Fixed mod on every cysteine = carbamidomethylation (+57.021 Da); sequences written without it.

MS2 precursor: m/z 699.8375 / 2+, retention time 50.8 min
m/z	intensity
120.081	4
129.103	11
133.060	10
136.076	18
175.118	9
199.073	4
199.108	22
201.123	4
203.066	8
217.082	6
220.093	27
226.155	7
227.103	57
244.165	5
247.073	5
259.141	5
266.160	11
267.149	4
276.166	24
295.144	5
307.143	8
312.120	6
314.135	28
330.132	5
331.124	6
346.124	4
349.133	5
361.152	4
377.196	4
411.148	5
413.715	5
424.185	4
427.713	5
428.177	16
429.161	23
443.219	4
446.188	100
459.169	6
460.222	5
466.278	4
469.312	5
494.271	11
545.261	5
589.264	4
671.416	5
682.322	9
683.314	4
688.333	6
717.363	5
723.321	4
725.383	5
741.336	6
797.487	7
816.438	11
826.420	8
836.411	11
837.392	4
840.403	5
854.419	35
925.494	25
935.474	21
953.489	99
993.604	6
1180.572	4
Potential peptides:
- HKEVSCLVPESN, 0.99
PTMs: only the fixed ones; Molecular formula: C58H95N17O21S; Calculated monoisotopic mass: 1397.6609 Da; Error: -0.3 ppm; Explained intensity: 72%; Cleavages seen: 8 of 11; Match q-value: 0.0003; From protein: S-adenosylmethionine-dependent nucleotide dehydratase RSAD2 (RSAD2, Q8WXG1); Protein positions: 283-294; Organism: Homo sapiens; Observed mass: 1397.660 Da; Cleavage: one end was not made by the enzyme
Identified fragments:
133.060: y1
199.073: int(ES-H2O)
199.108: int(PE-CO)
203.066: y2-NH3
217.082: int(ES)
220.093: y2
227.103: int(PE)
266.160: b2
314.135: int(PES)
331.124: y3-H2O
349.133: y3
361.152: int(SCL)
377.196: b3-H2O
427.713: b7^2+
428.177: y4-H2O
429.161: y4-NH3
446.188: y4
460.222: int(VSCL)
466.278: a4
494.271: b4
545.261: y5
723.321: b6-H2O
741.336: b6
826.420: a7
836.411: b7-H2O
837.392: b7-NH3
854.419: b7
925.494: a8
935.474: b8-H2O
953.489: b8

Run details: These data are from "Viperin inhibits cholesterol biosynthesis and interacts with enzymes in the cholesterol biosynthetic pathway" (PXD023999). The sample under study is from Homo sapiens. The sample: strain: HEK293T; material: cells; genotype: 3x-FLAG-viperin overexpression; treatment: anti-FLAG pull-down; extract: anti-FLAG immunoprecipitation. Protease for the digest: trypsin. The instrument was Orbitrap Fusion, and the fragmentation method was HCD.